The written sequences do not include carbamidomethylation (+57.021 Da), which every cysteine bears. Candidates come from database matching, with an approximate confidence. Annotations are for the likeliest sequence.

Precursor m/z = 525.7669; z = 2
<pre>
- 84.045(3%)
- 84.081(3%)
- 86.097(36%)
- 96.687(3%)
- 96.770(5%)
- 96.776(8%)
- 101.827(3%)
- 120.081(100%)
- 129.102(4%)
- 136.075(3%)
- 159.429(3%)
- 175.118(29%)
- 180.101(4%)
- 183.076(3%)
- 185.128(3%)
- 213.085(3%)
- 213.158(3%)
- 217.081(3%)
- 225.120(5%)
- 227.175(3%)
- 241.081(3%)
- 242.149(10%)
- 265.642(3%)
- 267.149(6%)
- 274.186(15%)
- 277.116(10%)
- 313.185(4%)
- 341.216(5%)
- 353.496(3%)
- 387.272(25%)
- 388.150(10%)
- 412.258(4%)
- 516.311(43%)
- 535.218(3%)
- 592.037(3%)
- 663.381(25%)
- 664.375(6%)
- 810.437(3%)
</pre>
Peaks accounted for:
84.045 → a1
86.097 → immonium L/I
120.081 → immonium F
175.118 → y1
213.085 → a2
213.158 → internal-LV
241.081 → b2
274.186 → y2
277.116 → internal-EF
387.272 → y3
388.150 → b3
516.311 → y4
535.218 → b4
663.381 → y5
Peptide: (pyro)-QEFFELVR (confidence 0.99)
Molecular formula: C50H71N11O14; Monoisotopic mass: 1049.5182 Da; Precursor error: +1.0 ppm; Bond coverage: 6 of 7; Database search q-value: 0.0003; Order not shown by the fragments: Q1-E2

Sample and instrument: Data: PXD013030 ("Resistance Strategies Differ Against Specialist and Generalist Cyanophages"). Recorded for this sample: organism: Synechococcus; treatment: cyanophage infection. Peptides were generated by digestion with trypsin. Fragmentation was carried out by HCD, with Q Exactive as the instrument.